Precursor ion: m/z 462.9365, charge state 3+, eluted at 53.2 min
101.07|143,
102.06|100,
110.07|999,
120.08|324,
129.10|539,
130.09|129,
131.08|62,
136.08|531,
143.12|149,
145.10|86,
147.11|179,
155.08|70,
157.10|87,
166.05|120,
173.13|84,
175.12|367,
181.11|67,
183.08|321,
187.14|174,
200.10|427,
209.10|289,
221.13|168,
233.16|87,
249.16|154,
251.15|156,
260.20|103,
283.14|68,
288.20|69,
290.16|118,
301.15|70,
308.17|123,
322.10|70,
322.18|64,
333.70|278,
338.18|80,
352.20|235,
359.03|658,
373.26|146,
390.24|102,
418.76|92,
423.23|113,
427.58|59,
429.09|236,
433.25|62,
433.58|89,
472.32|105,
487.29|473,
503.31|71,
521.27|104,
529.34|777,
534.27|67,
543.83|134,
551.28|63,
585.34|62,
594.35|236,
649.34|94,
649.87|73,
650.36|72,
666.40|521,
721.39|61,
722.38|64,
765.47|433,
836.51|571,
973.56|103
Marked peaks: 110.07 (imm H) | 529.34 (y5) | 836.51 (y8) | 129.10 (int. GV-CO) | 666.40 (y6) | 487.29 (y9^2) | 765.47 (y7) | 200.10 (b2) | 175.12 (y1) | 183.08 (b2-NH3) | 209.10 (int. HA) | 333.70 (y6^2) | 594.35 (y11^2) | 352.20 (b7-H2O^2) | 251.15 (int. LH) | 373.26 (y3) | 101.07 (imm Q) | 543.83 (y10^2) | 308.17 (int. HAV) | 423.23 (int. TLHA) | 472.32 (y4) | 973.56 (y9) | 418.76 (y8^2) | 157.10 (int. GV) | 649.87 (y12-NH3^2) | 301.15 (b3) | 283.14 (b3-H2O) | 181.11 (int. HA-CO) | 534.27 (b5-NH3) | 322.18 (int. LHA)
Proposed sequence: AQTLHAVHGVVVR
Match probability: 99%
Modifications: none; Chemical formula: C61H103N21O16; Precursor mass error: -1.1 ppm; Explained intensity: 63%; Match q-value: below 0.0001; Protein: Uncharacterized membrane protein YDR090C (YDR090C, Q03193); Residues: 287-299; Measured neutral mass: 1385.788 Da; Order not fixed by the main ion series: A1-Q2

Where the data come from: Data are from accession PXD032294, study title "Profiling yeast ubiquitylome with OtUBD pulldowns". This one is from Saccharomyces cerevisiae. Sample conditions: material: whole cell lysate, affinity pulldown eluate; medium: YPD; time: mid-exponential phase. Peptides were produced with trypsin as the protease. Data were collected on Q Exactive.